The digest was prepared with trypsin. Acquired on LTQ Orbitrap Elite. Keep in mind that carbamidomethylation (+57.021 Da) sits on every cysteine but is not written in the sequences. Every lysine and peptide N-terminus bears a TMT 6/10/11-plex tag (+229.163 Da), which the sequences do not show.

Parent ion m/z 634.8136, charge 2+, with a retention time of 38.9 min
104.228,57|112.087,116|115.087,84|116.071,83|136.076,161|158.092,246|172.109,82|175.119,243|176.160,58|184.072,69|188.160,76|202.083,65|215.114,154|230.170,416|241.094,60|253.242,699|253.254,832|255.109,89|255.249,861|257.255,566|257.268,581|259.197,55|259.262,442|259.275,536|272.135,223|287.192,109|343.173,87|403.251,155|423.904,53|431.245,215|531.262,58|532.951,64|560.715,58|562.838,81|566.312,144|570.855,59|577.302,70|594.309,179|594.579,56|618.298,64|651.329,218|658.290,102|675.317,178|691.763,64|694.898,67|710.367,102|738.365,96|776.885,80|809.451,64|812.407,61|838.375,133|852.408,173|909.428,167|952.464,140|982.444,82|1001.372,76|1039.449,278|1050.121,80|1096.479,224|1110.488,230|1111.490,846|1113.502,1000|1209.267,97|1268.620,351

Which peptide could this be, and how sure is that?
1. GGSYGSGGGAGGR (99%)

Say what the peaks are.
230.170: tag ion
1268.620: parent+
158.092: y1-NH3+
175.119: y1+
272.135: y3-NH3+
651.329: b5+
431.245: b3+
594.309: b4+
675.317: y9+
852.408: b8+
909.428: b9+
136.076: imm(Y)
403.251: a3+
215.114: y2-NH3+
566.312: a4+
838.375: y10+
112.087: imm(R-NH3)
287.192: b1+
658.290: y9-NH3+
710.367: a6+
738.365: b6+
343.173: y4-NH3+
982.444: y12+
184.072: int GSG-H2O
202.083: int GSG
618.298: y8+
531.262: y7+
259.197: a1+

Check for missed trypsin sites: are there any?
Missed cleavages: none.

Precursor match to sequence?
The deviation from the calculated m/z of 634.8127 is +1.4 ppm.

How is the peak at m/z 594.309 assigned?
Ion b4+ is the peak at m/z 594.309: the first 4 residues (GGSY), charge 1+.